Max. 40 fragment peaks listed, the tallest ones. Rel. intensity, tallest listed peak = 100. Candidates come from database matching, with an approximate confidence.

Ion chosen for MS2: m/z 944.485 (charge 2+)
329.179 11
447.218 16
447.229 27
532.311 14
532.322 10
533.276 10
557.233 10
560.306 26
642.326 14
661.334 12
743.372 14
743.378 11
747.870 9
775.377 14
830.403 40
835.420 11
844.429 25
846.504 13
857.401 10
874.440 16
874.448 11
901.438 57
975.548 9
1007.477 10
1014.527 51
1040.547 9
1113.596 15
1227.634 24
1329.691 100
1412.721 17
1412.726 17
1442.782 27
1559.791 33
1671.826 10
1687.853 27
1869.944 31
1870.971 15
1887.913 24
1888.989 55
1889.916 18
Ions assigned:
642.326  y5
743.372  y6
830.403  y7
901.438  y8
1014.527  y9
1113.596  y10
1227.634  y11
1412.721  y13
1559.791  y14
1687.853  y15
844.429  y15^2
329.179  b3
533.276  b5
661.334  b6
775.377  b7
874.440  b8
835.420  y15-H2O^2
857.401  b8-NH3
1040.547  b10-H2O
Ranking:
1. SLQFGQNVLASTNAYFK, 99%
Modified residues: none | Formula: C86H130N22O26 | Calculated mass: 1886.9527 Da | Matched intensity: 47% | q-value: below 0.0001 | Order not shown by the fragments: S1-L2, N13-K17
Likely co-fragmented peptide: AEVFLPEQESGSLILTR, 2+, precursor 945.00. Ions: b5 560.306, y8 846.504, y9 975.548, y13 1442.782

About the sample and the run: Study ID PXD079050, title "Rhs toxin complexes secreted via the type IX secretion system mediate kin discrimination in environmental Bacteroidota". Source organism: Chryseobacterium nematophagum. enzyme=trypsin. Source instrument: timsTOF HT.